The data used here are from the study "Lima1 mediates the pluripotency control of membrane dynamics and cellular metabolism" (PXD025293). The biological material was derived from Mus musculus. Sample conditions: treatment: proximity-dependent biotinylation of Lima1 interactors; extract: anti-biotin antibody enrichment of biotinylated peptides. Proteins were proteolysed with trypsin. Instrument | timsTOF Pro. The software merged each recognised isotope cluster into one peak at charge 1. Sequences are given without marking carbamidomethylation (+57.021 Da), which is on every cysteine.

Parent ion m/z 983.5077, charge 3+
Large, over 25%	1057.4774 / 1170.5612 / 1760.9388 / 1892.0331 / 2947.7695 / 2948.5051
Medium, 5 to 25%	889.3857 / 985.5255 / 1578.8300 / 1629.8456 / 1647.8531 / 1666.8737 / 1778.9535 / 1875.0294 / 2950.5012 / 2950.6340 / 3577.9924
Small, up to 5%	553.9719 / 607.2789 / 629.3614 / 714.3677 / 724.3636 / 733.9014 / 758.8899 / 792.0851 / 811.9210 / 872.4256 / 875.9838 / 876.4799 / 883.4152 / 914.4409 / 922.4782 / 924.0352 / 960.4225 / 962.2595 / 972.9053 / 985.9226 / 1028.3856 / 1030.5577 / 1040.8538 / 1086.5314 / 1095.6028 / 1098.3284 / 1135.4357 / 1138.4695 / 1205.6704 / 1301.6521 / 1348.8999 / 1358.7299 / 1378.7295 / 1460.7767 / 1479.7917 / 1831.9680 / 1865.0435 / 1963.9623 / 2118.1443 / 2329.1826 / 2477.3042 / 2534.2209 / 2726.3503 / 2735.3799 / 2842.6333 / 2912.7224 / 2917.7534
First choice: LTEEQIEALLHTVTSILPAGPEDEQSK, 0.90
Elemental formula: C128H210N32O47; Monoisotopic mass: 2947.5026 Da; Backbone bonds with an ion: 8 of 26; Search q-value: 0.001; Protein match: DNA-directed RNA polymerase III subunit RPC9 (Crcp, O35427); Residues: 108-134; Species: Mus musculus; Neutral mass: 2947.501 Da; Order not shown by the fragments: L1-I6, E7-A8, L9-T12, V13-T14, S15-I16, G20-K27
Assignments: 1057.4774 = y10, 1892.0331 = b17, 1170.5612 = y11, 2948.5051 = precursor, 1760.9388 = b16-H2O, 1778.9535 = b16, 1647.8531 = b15-H2O, 889.3857 = y8, 1875.0294 = b17-NH3, 1578.8300 = b14, 914.4409 = b8, 1460.7767 = b13-NH3, 1030.5577 = b19++, 1378.7295 = b12, 960.4225 = y9, 714.3677 = b6